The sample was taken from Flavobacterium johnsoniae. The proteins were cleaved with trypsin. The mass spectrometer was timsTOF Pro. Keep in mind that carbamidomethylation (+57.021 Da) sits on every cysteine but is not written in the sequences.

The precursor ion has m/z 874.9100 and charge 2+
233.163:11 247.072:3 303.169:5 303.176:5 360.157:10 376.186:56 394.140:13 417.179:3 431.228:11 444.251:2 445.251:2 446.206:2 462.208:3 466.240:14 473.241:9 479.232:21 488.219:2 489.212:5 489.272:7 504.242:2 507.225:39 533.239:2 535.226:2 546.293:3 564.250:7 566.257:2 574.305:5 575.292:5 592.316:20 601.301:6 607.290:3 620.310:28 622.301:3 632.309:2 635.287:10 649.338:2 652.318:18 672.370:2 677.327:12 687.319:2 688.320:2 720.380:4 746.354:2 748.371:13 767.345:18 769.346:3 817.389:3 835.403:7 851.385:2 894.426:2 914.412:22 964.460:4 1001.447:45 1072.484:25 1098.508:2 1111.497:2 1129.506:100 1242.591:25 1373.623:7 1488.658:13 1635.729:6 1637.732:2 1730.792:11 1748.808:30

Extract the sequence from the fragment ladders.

The 2+ precursor at m/z 874.9100 corresponds to a neutral mass of 1747.805 Da.

Series: y; read from: C-terminus; start: water plus a proton (19.018):
y2 303.176: +284.158 = maybe Q + R; order not shown
y3 466.240: +163.064 = Y
y4 652.318: +186.078 = W
y5 767.345: +115.027 = D
y6 914.412: +147.067 = F
y7 1001.447: +87.035 = S
y8 1072.484: +71.037 = A
y9 1129.506: +57.022 = G
y10 1242.591: +113.085 = L/I
y11 1373.623: +131.032 = M
y12 1488.658: +115.035 = D
y13 1635.729: +147.071 = F
From the final y ion to the full peptide (MH+): 113.08 = L/I

b ladder (N-terminus first), start = proton (1.007):
b 376.186: +375.179 = residues not identified by this step
b 507.225: +131.039 = M
b 620.310: +113.085 = L/I
b 677.327: +57.017 = G
b 748.371: +71.044 = A
b 835.403: +87.032 = S

Result: LFDMLGASFDWY<284.158>, incomplete where a mass is shown. I and L are not distinguished.

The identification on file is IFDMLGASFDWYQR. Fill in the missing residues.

284.158 = QR (calculated 284.160)
Calculated mass 1747.803 Da; observed 1747.805 Da.

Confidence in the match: 99%
Ions assigned: 303.18 y2 | 466.24 y3 | 652.32 y4 | 767.35 y5 | 914.41 y6 | 1001.45 y7 | 1072.48 y8 | 1129.51 y9 | 1242.59 y10 | 1373.62 y11 | 687.32 y11(2+) | 1488.66 y12 | 1635.73 y13 | 376.19 b3 | 507.23 b4 | 620.31 b5 | 677.33 b6 | 748.37 b7 | 835.40 b8 | 635.29 y4-NH3 | 1111.50 y9-H2O | 489.21 b4-H2O | 817.39 b8-H2O | 964.46 b9-H2O | 233.16 a2 | 479.23 a4 | 592.32 a5 | 649.34 a6 | 1748.81 prec | 360.16 int(DML) | 394.14 int(FDM) | 417.18 int(DMLG)